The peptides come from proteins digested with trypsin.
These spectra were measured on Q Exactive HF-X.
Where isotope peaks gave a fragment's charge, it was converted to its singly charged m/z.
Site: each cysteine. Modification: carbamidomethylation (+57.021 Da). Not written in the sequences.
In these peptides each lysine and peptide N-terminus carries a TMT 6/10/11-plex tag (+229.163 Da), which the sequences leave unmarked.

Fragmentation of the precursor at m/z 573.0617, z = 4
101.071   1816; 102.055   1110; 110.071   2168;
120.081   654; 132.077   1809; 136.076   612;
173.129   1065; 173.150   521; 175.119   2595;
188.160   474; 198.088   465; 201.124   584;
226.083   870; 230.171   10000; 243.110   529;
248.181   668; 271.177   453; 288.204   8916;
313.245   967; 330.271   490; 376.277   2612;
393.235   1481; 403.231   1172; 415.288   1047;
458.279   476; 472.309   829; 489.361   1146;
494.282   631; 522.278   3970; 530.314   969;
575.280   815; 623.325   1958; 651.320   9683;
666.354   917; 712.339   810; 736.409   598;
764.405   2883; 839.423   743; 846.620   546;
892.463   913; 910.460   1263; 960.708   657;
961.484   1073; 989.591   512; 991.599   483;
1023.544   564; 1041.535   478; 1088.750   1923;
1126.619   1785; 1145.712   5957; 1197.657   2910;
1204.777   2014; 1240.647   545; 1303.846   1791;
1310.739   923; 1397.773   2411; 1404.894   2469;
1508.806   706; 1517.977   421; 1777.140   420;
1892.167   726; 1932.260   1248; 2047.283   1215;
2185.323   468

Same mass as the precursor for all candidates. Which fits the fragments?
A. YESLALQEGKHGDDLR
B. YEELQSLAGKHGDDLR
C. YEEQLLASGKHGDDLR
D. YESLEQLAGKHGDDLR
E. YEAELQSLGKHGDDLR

B; YEELQSLAGKHGDDLR. How many b and y ions match? 8 for A, 14 for B, 11 for C, 10 for D and 8 for E.

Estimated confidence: confident, 99%
Interpreted peaks: 175.119 is y1; 288.204 is y2; 403.231 is y3; 575.280 is y5; 712.339 is y6; 1126.619 is y8; 1197.657 is y9; 1310.739 is y10; 1397.773 is y11; 393.235 is b1; 522.278 is b2; 651.320 is b3; 764.405 is b4; 892.463 is b5; 271.177 is y2-17; 1508.806 is y12-17; 961.484 is b6-18; 494.282 is a2; 623.325 is a3; 736.409 is a4; 173.129 is internal-SL-28; 201.124 is internal-SL; 415.288 is internal-GK; 101.071 is immonium Q; 102.055 is immonium E; 110.071 is immonium H; 136.076 is immonium Y; 230.171 is tag ion